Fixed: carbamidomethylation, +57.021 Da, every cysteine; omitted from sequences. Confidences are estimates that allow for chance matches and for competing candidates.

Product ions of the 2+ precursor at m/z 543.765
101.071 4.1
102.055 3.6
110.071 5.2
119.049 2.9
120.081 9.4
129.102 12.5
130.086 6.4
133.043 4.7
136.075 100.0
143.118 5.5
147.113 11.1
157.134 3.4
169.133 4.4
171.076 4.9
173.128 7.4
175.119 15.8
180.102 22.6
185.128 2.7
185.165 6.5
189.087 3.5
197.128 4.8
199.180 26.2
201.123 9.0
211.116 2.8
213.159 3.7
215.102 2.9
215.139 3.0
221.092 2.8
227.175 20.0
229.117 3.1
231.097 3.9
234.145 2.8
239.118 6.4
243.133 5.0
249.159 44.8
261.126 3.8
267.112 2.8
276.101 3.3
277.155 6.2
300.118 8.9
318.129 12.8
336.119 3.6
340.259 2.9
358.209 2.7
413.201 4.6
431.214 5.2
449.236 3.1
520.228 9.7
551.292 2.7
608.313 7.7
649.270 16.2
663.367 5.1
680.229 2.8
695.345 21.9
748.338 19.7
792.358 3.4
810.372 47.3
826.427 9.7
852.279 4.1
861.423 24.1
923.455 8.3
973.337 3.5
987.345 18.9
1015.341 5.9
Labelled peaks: 175.119 = y1 +R | 551.292 = y5 | 608.313 = y6 +G | 695.345 = y7 +S | 810.372 = y8 +D | 923.455 = y9 +L | 277.155 = b2 +YL | 792.358 = y8-18 | 249.159 = a2 | 201.123 = int(LD-28) | 229.117 = int(LD) | 120.081 = immonium F | 136.075 = immonium Y
Suggested sequence: YLDSGSAFAR (0.99)
Modified residues: none
Calculated monoisotopic mass: 1085.5142 Da
Intensity explained: 43%
Backbone bonds with an ion: 6 of 9
Protein match: Cullin-associated NEDD8-dissociated protein 1-like isoform X1 (LOC116298808, A0A6P8I7D8)
Observed mass: 1085.515 Da
Likely also present: LIIVEGCQR/2 at m/z 544.30, with 227.175 = b2 | 340.259 = b3 | 520.228 = y4 | 649.270 = y5 | 748.338 = y6 | 861.423 = y7

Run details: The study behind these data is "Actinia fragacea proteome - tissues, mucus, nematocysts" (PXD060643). organism=Actinia fragacea. Recorded for this sample: material: nematocysts; extract: SDT buffer protein extract, trypsin digest. The protease here was trypsin. Run on Q Exactive HF.